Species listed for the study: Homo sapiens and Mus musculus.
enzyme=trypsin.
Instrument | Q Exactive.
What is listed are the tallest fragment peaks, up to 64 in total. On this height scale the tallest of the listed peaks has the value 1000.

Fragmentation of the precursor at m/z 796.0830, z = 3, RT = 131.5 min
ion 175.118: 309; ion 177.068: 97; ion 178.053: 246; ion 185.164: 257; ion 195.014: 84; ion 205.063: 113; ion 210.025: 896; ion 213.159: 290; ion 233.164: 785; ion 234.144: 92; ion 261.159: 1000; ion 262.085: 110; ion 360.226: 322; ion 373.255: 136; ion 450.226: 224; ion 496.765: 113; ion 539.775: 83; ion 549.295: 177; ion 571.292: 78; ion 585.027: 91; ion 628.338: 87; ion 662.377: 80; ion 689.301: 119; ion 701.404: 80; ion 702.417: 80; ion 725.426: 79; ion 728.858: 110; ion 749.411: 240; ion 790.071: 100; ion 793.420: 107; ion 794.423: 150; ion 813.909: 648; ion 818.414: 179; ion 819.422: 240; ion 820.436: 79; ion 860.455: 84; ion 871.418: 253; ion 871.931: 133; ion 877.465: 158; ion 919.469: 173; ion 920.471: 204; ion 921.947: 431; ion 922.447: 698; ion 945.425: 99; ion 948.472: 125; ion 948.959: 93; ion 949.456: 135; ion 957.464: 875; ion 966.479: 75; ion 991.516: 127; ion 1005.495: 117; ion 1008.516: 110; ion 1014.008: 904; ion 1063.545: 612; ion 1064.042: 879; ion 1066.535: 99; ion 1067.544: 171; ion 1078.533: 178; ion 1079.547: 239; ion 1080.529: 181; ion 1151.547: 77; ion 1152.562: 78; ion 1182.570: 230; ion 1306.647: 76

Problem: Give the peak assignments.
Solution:
175.118 → y(1)
373.255 → y(3)
571.292 → y(9)++
728.858 → y(11)++
813.909 → y(13)++
871.418 → y(14)++
921.947 → y(15)++
957.464 → y(16)++
1014.008 → y(17)++
1063.545 → y(18)++
261.159 → b(2)
360.226 → b(3)
948.959 → y(16)-NH3++
1005.495 → y(17)-NH3++
233.164 → a(2)
790.071 → precursor-H2O+++
185.164 → LV-CO internal
213.159 → LV internal
922.447 → y(15)++ M+1
949.456 → y(16)-NH3++ M+1
1064.042 → y(18)++ M+1

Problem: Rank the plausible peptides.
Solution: FLVLATDGLWETMHRQDVVR (prob. 0.99)

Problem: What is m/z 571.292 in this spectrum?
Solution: Peak m/z 571.292 -> y(9)++: the last 9 residues (TMHRQDVVR), charge 2+.

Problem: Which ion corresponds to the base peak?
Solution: At m/z 261.159: b(2), corresponding to the first 2 residues (FL), charge 1+.

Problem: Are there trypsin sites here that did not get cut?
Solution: 1 altogether: after R15.